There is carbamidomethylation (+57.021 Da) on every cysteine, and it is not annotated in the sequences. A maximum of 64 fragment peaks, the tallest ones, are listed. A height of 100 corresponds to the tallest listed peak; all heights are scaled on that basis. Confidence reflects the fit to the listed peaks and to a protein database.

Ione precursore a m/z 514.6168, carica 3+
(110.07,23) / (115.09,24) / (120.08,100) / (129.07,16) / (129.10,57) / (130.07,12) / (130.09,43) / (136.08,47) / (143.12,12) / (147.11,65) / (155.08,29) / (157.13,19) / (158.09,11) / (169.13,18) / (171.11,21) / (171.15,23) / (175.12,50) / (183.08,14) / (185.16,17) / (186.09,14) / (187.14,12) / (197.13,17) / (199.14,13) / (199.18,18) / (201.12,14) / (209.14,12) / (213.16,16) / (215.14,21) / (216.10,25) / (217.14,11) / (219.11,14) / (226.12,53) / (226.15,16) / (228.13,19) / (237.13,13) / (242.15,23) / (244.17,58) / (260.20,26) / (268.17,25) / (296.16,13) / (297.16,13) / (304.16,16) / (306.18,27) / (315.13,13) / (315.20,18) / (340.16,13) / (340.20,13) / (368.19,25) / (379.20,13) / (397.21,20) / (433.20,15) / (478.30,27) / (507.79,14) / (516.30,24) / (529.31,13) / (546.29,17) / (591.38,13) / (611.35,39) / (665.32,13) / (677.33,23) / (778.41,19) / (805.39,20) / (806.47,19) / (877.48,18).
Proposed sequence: (pyro)-QAITNPQNTLFAIK
Estimated probability: 99%
Mods: cyclisation to pyroglutamate on the N-terminus
Molecular formula: C70H112N18O21
Error: +2.3 ppm
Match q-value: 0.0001
Source protein: Chaperone protein DnaK (dnaK, B6EKA1)
Protein positions: 56-69
Organism: Aliivibrio salmonicida
Neutral mass: 1540.829 Da
Residues whose order the peaks leave open: Q1-A2, P6-Q7, N8-T9, F11-A12
Peak identities: 147.11: y1 +K, 260.20: y2 +I, 478.30: y4 +FA, 591.38: y5 +L, 806.47: y7 +NT, 516.30: y9^2 +PQ, 183.08: b2 +(pyro)-QA, 296.16: b3 +I, 397.21: b4 +T, 129.10: y1-H2O, 130.09: y1-NH3, 507.79: y9-NH3^2, 379.20: b4-H2O, 155.08: a2, 268.17: a3, 340.16: int(NPQ), 120.08: imm(F)
Another precursor seems to contribute: HVLEADLVIGAVLIPGAAAPK [z=4] - 237.13: b2, 244.17: y2, 315.20: y3, 611.35: y7, 665.32: b6, 778.41: b7, 877.48: b8

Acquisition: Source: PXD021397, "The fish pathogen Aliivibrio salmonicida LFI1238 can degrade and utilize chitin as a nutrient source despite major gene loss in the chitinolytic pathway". The sample originates from Aliivibrio salmonicida LFI1238. Sample conditions: strain: LFI1238; medium: minimal medium with 1% beta-chitin as sole carbon source; time: mid-exponential phase. Proteins were subjected to digestion with trypsin. Fragmentation was carried out by HCD, with Q Exactive as the instrument.